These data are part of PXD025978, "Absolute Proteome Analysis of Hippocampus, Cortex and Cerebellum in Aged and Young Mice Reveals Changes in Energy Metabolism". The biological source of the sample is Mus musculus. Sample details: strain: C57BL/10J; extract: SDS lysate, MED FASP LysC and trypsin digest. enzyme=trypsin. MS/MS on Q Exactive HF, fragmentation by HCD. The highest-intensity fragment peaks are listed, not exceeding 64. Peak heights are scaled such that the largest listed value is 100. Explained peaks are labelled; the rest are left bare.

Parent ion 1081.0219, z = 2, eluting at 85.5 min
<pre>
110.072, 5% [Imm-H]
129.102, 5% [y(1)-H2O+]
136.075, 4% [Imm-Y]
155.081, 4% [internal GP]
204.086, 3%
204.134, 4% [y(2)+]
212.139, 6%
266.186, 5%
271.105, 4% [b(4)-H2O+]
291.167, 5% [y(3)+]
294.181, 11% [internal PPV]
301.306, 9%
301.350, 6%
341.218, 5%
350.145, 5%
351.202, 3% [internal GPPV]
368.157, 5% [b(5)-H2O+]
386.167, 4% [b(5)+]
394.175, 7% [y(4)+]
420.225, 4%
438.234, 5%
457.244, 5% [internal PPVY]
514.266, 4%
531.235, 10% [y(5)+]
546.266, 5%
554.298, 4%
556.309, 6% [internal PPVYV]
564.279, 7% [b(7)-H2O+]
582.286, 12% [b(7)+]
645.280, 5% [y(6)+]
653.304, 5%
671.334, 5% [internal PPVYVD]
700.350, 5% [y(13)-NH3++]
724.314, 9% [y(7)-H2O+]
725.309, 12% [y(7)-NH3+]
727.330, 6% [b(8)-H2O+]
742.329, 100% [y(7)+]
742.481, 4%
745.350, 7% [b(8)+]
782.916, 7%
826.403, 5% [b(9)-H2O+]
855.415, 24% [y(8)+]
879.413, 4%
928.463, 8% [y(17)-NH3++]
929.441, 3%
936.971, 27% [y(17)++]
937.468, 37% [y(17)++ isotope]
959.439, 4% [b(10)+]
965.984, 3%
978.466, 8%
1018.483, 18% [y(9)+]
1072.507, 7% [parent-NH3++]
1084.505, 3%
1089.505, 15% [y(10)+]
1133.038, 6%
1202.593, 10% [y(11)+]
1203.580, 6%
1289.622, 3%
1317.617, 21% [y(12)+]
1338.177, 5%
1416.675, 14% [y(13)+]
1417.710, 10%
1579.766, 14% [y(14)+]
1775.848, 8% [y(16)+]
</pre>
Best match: GSSGPPVYVDLAYIPNHCSGK
Match probability: 0.99
Theoretical neutral mass: 2160.0310 Da | Explained intensity: 78% | Bond coverage: 15 of 20 | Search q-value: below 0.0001 | From protein: Microtubule-associated protein 1A (Map1a, Q9QYR6) | Neutral mass: 2160.029 Da | Order not shown by the fragments: G1-G4, P6-V7, G20-K21